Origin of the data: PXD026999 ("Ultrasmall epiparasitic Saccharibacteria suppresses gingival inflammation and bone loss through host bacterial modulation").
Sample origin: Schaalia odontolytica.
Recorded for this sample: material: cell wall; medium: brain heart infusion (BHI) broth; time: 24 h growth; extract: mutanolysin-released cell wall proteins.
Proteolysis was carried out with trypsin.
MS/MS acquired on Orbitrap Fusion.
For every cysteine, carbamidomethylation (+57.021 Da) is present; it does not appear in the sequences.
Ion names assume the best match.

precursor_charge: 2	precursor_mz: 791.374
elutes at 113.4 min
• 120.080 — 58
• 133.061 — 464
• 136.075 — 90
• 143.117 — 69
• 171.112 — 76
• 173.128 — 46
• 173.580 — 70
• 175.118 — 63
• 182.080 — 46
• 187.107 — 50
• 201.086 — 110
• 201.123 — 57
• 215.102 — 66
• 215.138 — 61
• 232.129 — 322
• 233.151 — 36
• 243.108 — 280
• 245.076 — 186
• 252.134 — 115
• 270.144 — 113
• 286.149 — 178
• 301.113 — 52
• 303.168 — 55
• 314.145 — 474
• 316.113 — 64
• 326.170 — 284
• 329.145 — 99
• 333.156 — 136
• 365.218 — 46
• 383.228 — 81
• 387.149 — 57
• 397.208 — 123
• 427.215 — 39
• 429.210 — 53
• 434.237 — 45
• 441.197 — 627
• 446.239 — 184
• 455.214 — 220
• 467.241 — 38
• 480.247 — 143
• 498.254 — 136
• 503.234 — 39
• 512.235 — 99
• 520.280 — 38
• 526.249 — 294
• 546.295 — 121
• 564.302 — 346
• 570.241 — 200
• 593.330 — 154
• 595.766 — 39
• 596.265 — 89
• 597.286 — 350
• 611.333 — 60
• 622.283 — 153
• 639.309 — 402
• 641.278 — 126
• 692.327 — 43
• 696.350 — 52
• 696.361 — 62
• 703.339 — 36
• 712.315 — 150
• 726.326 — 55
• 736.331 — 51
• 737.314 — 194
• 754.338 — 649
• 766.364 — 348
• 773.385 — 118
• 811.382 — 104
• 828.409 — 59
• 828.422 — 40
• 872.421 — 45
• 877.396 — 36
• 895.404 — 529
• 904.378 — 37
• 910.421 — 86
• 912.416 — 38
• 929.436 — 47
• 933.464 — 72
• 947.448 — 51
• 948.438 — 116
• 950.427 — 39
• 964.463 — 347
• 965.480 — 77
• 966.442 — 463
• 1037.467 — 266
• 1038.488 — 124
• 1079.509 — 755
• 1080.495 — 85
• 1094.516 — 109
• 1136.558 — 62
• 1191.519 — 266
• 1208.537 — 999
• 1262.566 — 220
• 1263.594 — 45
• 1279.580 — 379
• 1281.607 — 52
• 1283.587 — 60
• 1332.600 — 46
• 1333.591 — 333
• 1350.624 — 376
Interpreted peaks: 133.061 y1; 232.129 y2; 303.168 y3; 828.409 y8; 243.108 b3; 314.145 b4; 639.309 b7; 754.338 b8; 964.463 b10; 1079.509 b11; 1208.537 b12; 1279.580 b13; 1350.624 b14; 215.102 y2-17; 811.382 y8-17; 622.283 b7-17; 736.331 b8-18; 737.314 b8-17; 947.448 b10-17; 1191.519 b12-17; 1262.566 b13-17; 1332.600 b14-18; 1333.591 b14-17; 286.149 a4; 143.117 int. AV-28; 171.112 int. AV; 201.086 int. EA; 245.076 int. DE; 316.113 int. DEA; 326.170 int. PDL; 387.149 int. DEAA; 397.208 int. APDL; 441.197 int. PDLD; 455.214 int. PLDE; 526.249 int. PLDEA; 597.286 int. PLDEAA
Best match: AGNAPDLDPLDEAAVN (99%)
Formula: C66H104N18O27
Share of listed intensity explained: 60%
Cleavages seen: 10 of 15
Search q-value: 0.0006
Taxon: Schaalia odontolytica
Observed mass: 1580.733 Da
Residues whose order the peaks leave open: A1-N3, P5-L7, P9-L10